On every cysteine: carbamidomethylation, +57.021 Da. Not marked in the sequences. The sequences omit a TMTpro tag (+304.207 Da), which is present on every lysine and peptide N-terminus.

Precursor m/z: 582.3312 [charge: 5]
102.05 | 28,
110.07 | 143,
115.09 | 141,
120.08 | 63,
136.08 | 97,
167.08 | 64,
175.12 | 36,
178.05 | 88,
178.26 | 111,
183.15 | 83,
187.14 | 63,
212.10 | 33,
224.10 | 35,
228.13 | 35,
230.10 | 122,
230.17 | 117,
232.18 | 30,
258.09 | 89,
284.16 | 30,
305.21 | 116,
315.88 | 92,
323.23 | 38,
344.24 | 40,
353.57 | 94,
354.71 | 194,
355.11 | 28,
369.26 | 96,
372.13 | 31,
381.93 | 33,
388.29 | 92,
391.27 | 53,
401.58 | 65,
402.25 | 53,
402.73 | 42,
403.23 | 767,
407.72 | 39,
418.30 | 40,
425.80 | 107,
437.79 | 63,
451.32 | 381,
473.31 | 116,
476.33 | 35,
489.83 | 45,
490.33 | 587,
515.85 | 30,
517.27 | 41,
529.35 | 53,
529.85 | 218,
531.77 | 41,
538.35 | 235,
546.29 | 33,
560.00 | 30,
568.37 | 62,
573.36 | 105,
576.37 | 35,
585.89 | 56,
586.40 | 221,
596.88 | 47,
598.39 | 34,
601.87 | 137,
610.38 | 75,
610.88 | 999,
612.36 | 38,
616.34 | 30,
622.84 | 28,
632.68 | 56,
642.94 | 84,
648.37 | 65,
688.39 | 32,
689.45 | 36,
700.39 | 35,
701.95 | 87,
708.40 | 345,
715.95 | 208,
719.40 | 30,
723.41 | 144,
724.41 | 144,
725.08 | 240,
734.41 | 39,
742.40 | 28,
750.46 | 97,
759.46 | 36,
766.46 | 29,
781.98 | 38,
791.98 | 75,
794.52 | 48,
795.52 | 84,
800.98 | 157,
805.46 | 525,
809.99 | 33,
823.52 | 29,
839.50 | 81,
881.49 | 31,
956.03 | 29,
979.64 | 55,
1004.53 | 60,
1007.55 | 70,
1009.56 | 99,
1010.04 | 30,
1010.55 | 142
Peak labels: 102.05 is immonium E, 212.10 is internal NP, 228.13 is internal IN, 230.10 is internal PC-28, 258.09 is internal PC, 305.21 is whole tag, 354.71 is y3^2, 369.26 is b1^2, 372.13 is internal NPC, 403.23 is y4^2, 425.80 is b2^2, 451.32 is y1, 490.33 is b3^2, 529.85 is b4-18^2, 531.77 is y6^2, 573.36 is b5-18^2, 601.87 is b6-18^2, 610.88 is b6^2, 708.40 is y3, 715.95 is b8^2, 750.46 is b9-18^2, 759.46 is b9^2, 800.98 is b10-18^2, 805.46 is y4, 809.99 is b10^2, 979.64 is b3
Candidates:
1. KLEPSGPISTINPCPPCK (confidence 0.99)
Modifications: only the fixed ones | Formula: C110[13C]21H218N26[15N]6O36S2 | Theoretical neutral mass: 2906.6180 Da | Precursor error: +0.6 ppm | Intensity explained: 53% | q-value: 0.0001 | Precursor neutral mass: 2906.620 Da | Order not fixed by the main ion series: P4-G6, P7-I8, I11-N12, P13-C14, P16-C17

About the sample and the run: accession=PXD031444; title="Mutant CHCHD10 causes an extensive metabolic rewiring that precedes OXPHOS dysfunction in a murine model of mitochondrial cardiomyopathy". This one is from Mus musculus. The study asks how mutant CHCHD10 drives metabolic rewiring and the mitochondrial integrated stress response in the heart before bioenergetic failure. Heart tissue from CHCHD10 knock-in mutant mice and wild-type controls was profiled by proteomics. Experimental condition: material: heart. Digestion of the proteins employed trypsin. For these measurements the instrument was Orbitrap Fusion Lumos and fragmentation was done by HCD.